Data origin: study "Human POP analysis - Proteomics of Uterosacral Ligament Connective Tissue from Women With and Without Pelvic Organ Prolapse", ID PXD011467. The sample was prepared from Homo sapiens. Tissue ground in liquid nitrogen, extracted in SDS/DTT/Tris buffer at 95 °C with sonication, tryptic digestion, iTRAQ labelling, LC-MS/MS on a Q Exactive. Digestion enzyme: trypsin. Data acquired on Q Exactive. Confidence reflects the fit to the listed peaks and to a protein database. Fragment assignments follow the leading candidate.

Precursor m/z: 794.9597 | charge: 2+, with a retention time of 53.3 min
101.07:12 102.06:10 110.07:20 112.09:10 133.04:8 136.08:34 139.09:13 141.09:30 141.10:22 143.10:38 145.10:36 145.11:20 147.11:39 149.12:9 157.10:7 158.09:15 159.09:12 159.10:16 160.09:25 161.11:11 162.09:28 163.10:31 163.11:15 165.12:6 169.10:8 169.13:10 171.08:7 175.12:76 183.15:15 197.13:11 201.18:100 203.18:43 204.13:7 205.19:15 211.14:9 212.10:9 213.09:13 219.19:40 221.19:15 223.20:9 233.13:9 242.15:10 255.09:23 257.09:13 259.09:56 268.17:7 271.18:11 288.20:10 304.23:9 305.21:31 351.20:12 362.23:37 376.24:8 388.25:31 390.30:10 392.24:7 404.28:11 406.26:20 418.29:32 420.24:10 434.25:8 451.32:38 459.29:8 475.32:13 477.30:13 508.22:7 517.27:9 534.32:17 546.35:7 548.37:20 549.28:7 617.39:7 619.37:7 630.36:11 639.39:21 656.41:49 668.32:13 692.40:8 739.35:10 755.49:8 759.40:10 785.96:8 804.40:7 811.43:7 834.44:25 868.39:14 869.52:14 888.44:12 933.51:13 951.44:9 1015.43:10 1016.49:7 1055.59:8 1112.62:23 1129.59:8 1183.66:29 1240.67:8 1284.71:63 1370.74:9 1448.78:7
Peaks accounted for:
y(1) 175.12
y(2) 288.20
y(6) 656.41
y(8) 869.52
y(9) 1055.59
y(10) 1112.62
y(11) 1183.66
b(1) 406.26
b(2) 477.30
b(3) 534.32
b(5) 834.44
b(6) 933.51
y(1)-NH3 158.09
y(2)-NH3 271.18
y(6)-NH3 639.39
b(2)-H2O 459.29
b(10)-NH3 1284.71
parent-H2O++ 785.96
internal PIG 268.17
R-NH3 immonium 112.09
W immonium 159.09
Peptide call: (itraq8)-TAGWNVPIGTLR
P(correct): 0.99
Formula: C65[13C]7H117N20[15N]O19; Calculated monoisotopic mass: 1587.9040 Da; Mass error: +0.5 ppm; Share of listed intensity explained: 25%; Backbone bonds with an ion: 8 of 11; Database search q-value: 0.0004; From protein: Lactotransferrin (LTF, P02788); Residues: 141-152; Measured neutral mass: 1587.905 Da